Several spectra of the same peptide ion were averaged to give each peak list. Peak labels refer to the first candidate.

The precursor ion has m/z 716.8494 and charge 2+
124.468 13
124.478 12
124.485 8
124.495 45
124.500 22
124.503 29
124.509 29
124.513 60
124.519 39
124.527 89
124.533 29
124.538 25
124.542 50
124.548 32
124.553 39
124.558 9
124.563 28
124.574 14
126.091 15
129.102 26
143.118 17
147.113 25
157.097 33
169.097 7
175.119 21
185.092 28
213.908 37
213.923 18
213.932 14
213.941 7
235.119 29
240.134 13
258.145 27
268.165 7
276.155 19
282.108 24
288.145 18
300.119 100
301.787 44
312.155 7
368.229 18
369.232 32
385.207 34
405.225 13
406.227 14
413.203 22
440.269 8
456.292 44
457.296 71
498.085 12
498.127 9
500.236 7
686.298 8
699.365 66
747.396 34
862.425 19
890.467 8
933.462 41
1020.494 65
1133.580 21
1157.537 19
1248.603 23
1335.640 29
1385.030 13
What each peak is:
mz,ion
147.11,y1
276.16,y2
747.40,y6
862.43,y7
933.46,y8
1020.49,y9
1133.58,y10
1248.60,y11
1335.64,y12
185.09,b2
300.12,b3
413.20,b4
500.24,b5
686.30,b7
1157.54,b11
129.10,y1-H2O
258.15,y2-H2O
282.11,b3-H2O
157.10,a2
385.21,a4
ID: PSDLSADSIRDEK [near certain, 99%]
Formula: C58H97N17O25
Monoisotopic mass: 1431.6842 Da
Matched intensity: 35%
Backbone bonds with an ion: 9 of 12
Species: Escherichia coli

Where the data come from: The sample material stems from Escherichia coli. Fragmentation = HCD.